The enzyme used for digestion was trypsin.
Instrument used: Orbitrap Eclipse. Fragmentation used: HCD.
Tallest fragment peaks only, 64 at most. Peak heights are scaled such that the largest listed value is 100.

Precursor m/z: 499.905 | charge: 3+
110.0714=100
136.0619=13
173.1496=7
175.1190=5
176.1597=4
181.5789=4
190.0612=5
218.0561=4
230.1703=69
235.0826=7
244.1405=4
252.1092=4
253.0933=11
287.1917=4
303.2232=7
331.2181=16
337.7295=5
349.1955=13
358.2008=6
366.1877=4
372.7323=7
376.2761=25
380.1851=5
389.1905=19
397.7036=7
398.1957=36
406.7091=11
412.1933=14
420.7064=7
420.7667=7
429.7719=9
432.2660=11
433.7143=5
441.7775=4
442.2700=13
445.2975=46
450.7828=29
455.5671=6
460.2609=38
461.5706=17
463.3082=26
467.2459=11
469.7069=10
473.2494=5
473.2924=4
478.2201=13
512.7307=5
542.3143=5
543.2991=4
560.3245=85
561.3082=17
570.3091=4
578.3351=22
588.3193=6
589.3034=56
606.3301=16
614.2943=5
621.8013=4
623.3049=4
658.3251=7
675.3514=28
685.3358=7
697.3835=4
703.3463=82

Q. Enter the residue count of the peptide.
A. It contains 8 residues.

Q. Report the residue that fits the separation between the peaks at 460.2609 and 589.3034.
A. The spacing comes out at 129.0425. That corresponds to glutamate (E), residue mass 129.0426.

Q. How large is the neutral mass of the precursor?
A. (m/z − 1.00728) × 3 = 1496.693 Da.

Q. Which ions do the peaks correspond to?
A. H immonium = 110.0714, tag ion = 230.1703, internal-NH = 252.1092, internal-HD = 253.0933, a1 = 303.2232, b1 = 331.2181, y4-H3PO4²⁺ = 349.1955, y1 = 376.2761, b5-NH3²⁺ = 412.1933, b5²⁺ = 420.7064, a2 = 432.2660, y2-H3PO4 = 445.2975, b2 = 460.2609, parent-H3PO4³⁺ = 467.2459, b6-NH3²⁺ = 469.7069, b6²⁺ = 478.2201, b7-H3PO4²⁺ = 512.7307, y3-H3PO4 = 560.3245, a3 = 561.3082, b3 = 589.3034, a4 = 675.3514, b4-H2O = 685.3358, y4-H3PO4 = 697.3835, b4 = 703.3463

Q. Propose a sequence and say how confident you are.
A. (tmt)-TEENHDS(ph)K(tmt) (confidence 99%)

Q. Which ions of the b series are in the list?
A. b1, b2, b3, b4, b5 and b6.

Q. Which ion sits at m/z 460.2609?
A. Assignment for m/z 460.2609: b2, i.e. the first 2 residues (TE), charge 1+.